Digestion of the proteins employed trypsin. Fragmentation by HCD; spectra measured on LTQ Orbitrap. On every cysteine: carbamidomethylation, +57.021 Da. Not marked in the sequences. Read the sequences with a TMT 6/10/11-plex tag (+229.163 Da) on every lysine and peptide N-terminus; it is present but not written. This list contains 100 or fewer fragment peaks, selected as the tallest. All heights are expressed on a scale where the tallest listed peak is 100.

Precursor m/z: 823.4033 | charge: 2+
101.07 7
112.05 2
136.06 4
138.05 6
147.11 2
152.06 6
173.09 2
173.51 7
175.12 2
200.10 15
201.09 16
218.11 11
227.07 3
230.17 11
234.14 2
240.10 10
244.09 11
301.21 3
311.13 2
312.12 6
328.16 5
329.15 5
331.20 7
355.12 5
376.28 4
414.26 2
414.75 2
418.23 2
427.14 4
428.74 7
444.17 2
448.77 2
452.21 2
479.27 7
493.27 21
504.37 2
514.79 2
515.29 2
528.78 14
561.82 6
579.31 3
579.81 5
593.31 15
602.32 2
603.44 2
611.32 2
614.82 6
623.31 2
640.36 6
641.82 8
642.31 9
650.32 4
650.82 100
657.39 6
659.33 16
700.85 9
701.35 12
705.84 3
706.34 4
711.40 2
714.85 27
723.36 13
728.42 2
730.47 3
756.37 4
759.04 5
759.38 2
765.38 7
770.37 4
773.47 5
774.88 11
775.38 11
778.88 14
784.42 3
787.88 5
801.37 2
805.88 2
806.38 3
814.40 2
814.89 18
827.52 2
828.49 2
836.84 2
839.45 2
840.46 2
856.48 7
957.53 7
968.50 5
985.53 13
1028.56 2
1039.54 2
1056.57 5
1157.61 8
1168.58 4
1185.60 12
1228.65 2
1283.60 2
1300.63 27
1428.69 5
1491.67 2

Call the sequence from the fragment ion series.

With m/z 823.4033 and charge 2+, the precursor has a neutral mass of 1644.792 Da.

The b-ion series, read from the N-terminus, with a start of 1.007 (one proton):
b1 301.21: +300.20 = A with the terminal +229.16
b? 657.39: +356.18 = unidentified residues
b? 728.42: +71.03 = A
b? 856.48: +128.06 = Q
b? 985.53: +129.05 = E
b? 1056.57: +71.04 = A
b? 1185.60: +129.03 = E
b? 1300.63: +115.03 = D
b? 1428.69: +128.06 = Q
The whole peptide (MH+ - H2O) lies 199.10 above the last b ion, matching maybe A + Q; order not shown

From these steps alone: A<gap 356.18>AQEAEDQ<gap 199.10>.

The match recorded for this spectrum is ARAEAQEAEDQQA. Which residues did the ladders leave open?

356.18: RAE, 356.181 by calculation
199.10: QA, 199.096 by calculation
Total: 1644.791 Da calculated, 1644.792 Da from the precursor.

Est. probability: 99%
Peak labels: 101.07 immonium Q; 200.10 y2-H2O; 201.09 y2-NH3; 218.11 y2; 230.17 cleaved tag; 244.09 int DQ; 301.21 b1; 328.16 y3-H2O; 329.15 y3-NH3; 428.74 b6++; 444.17 y4-NH3; 493.27 b7++; 528.78 b8++; 593.31 b9++; 640.36 b4-NH3; 641.82 b10-H2O++; 642.31 b10-NH3++; 650.82 b10++; 657.39 b4; 705.84 b11-H2O++; 706.34 b11-NH3++; 711.40 b5-NH3; 714.85 b11++; 728.42 b5; 770.37 b12-NH3++; 778.88 b12++; 814.40 parent-H2O++; 814.89 parent-NH3++; 828.49 a6; 839.45 b6-NH3; 856.48 b6; 957.53 a7; 968.50 b7-NH3; 985.53 b7; 1028.56 a8; 1039.54 b8-NH3; 1056.57 b8; 1157.61 a9; 1168.58 b9-NH3; 1185.60 b9; 1283.60 b10-NH3; 1300.63 b10; 1428.69 b11